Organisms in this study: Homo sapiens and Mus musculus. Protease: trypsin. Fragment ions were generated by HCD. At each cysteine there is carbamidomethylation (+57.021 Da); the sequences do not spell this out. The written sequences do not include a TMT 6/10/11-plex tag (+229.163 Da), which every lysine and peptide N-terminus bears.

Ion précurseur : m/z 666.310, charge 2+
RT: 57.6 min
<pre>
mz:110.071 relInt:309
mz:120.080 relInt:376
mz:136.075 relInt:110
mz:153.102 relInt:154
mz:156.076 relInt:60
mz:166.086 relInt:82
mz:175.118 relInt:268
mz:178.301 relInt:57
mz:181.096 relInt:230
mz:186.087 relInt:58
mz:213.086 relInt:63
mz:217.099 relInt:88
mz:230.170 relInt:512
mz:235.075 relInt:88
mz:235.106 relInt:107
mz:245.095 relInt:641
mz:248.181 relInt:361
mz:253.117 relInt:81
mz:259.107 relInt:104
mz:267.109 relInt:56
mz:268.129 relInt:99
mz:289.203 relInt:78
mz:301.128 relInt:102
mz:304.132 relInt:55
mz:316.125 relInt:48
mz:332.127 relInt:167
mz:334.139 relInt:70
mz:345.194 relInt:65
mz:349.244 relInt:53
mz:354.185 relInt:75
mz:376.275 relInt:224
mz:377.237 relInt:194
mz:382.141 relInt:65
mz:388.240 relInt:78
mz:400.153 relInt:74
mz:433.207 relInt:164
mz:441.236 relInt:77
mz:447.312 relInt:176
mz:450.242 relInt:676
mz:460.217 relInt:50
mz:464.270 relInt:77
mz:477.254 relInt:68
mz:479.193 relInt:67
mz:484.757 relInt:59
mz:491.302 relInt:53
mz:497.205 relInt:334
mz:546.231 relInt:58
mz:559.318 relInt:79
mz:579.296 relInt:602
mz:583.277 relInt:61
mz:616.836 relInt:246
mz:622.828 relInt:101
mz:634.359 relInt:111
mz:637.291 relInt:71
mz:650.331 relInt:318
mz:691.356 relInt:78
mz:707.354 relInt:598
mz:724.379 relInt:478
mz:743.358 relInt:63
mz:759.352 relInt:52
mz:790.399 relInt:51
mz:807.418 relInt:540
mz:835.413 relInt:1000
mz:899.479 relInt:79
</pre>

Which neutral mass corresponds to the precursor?
First m/z − 1.00728, then × 2: 1330.605 Da.

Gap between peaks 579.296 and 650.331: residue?
Delta = 71.035; match: alanine (A) (residue mass 71.037).

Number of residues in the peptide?
It has 10 residues.

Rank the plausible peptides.
FSDAGQPM[Oxidation]SF - 0.99

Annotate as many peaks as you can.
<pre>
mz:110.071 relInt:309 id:n/a
mz:120.080 relInt:376 id:imm. F
mz:136.075 relInt:110 id:n/a
mz:153.102 relInt:154 id:n/a
mz:156.076 relInt:60 id:n/a
mz:166.086 relInt:82 id:y1
mz:175.118 relInt:268 id:n/a
mz:178.301 relInt:57 id:n/a
mz:181.096 relInt:230 id:n/a
mz:186.087 relInt:58 id:n/a
mz:213.086 relInt:63 id:n/a
mz:217.099 relInt:88 id:n/a
mz:230.170 relInt:512 id:cleaved tag
mz:235.075 relInt:88 id:n/a
mz:235.106 relInt:107 id:y2-18
mz:245.095 relInt:641 id:n/a
mz:248.181 relInt:361 id:n/a
mz:253.117 relInt:81 id:y2
mz:259.107 relInt:104 id:n/a
mz:267.109 relInt:56 id:n/a
mz:268.129 relInt:99 id:n/a
mz:289.203 relInt:78 id:n/a
mz:301.128 relInt:102 id:n/a
mz:304.132 relInt:55 id:n/a
mz:316.125 relInt:48 id:n/a
mz:332.127 relInt:167 id:int. PM[Oxidation]S
mz:334.139 relInt:70 id:n/a
mz:345.194 relInt:65 id:n/a
mz:349.244 relInt:53 id:a1
mz:354.185 relInt:75 id:n/a
mz:376.275 relInt:224 id:n/a
mz:377.237 relInt:194 id:b1
mz:382.141 relInt:65 id:y3-18
mz:388.240 relInt:78 id:n/a
mz:400.153 relInt:74 id:y3
mz:433.207 relInt:164 id:y4-64
mz:441.236 relInt:77 id:n/a
mz:447.312 relInt:176 id:n/a
mz:450.242 relInt:676 id:n/a
mz:460.217 relInt:50 id:n/a
mz:464.270 relInt:77 id:b2
mz:477.254 relInt:68 id:n/a
mz:479.193 relInt:67 id:y4-18
mz:484.757 relInt:59 id:n/a
mz:491.302 relInt:53 id:n/a
mz:497.205 relInt:334 id:y4
mz:546.231 relInt:58 id:n/a
mz:559.318 relInt:79 id:n/a
mz:579.296 relInt:602 id:b3
mz:583.277 relInt:61 id:n/a
mz:616.836 relInt:246 id:n/a
mz:622.828 relInt:101 id:n/a
mz:634.359 relInt:111 id:n/a
mz:637.291 relInt:71 id:n/a
mz:650.331 relInt:318 id:b4
mz:691.356 relInt:78 id:n/a
mz:707.354 relInt:598 id:b5
mz:724.379 relInt:478 id:n/a
mz:743.358 relInt:63 id:n/a
mz:759.352 relInt:52 id:n/a
mz:790.399 relInt:51 id:n/a
mz:807.418 relInt:540 id:a6
mz:835.413 relInt:1000 id:b6
mz:899.479 relInt:79 id:n/a
</pre>

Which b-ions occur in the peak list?
b1, b2, b3, b4, b5 and b6.

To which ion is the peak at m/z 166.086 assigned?
The peak at m/z 166.086 is the ion y1, which here means the last residue (F), charge 1+.

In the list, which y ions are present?
y1, y2, y3 and y4.

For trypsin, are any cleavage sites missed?
None.